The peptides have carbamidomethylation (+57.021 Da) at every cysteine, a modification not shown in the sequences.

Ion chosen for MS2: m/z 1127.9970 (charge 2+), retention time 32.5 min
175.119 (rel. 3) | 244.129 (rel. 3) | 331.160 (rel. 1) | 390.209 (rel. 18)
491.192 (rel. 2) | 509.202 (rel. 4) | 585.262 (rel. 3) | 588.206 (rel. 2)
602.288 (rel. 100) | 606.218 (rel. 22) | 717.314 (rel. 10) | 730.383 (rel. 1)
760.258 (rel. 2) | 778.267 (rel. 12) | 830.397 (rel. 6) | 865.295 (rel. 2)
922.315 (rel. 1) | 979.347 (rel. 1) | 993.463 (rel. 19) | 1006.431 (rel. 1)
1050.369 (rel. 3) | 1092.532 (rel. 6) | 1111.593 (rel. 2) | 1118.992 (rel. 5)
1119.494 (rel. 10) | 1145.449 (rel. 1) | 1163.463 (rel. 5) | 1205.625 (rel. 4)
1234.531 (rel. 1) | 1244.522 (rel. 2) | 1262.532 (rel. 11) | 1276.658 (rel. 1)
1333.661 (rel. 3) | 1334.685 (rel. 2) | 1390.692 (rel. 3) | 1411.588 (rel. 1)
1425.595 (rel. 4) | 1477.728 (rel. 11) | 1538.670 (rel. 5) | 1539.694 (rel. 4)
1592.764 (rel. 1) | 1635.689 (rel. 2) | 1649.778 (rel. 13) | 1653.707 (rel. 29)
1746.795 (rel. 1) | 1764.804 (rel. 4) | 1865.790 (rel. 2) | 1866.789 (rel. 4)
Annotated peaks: 175.119 is y1 +R, 390.209 is y3 +TN, 602.288 is y5 +PD, 717.314 is y6 +D, 830.397 is y7 +L, 993.463 is y8 +Y, 1092.532 is y9 +V, 1205.625 is y10 +L, 1276.658 is y11 +A, 1333.661 is y12 +G, 1390.692 is y13 +G, 1477.728 is y14 +S, 1592.764 is y15 +D, 1649.778 is y16 +G, 1764.804 is y17 +N[+0.9840], 1006.431 is y19^2+ +SC, 244.129 is b2 +KD, 331.160 is b3 +S, 491.192 is b4 +C, 606.218 is b5 +N[+0.9840], 778.267 is b7 +GD, 865.295 is b8 +S, 922.315 is b9 +G, 979.347 is b10 +G, 1050.369 is b11 +A, 1163.463 is b12 +L, 1262.532 is b13 +V, 1425.595 is b14 +Y, 1538.670 is b15 +L, 1653.707 is b16 +D, 1865.790 is b18 +PD, 585.262 is y5-NH3, 1746.795 is y17-H2O, 588.206 is b5-H2O, 760.258 is b7-H2O, 1145.449 is b12-H2O, 1244.522 is b13-H2O, 1635.689 is b16-H2O, 1234.531 is a13, 1118.992 is precursor-H2O^2+, 1119.494 is precursor-NH3^2+, 1866.789 is b18 13C
Plausible peptides:
1. KDSCN[+0.9840]GDSGGALVYLDPDTNR, probability 99%
Molecular formula: C91H143N27O38S
Monoisotopic mass: 2253.9808 Da
Intensity explained: 96%
Bond coverage: 17 of 20
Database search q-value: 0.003
Observed mass: 2253.979 Da
Residues whose order the peaks leave open: K1-D2, P17-D18, T19-N20

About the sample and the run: The sample is from Nezara viridula. Sample conditions: material: salivary glands; sex and stage: mature female; extract: soluble protein extract, trypsin digest. Peptides were produced with trypsin as the protease. Data were collected on Q Exactive Plus.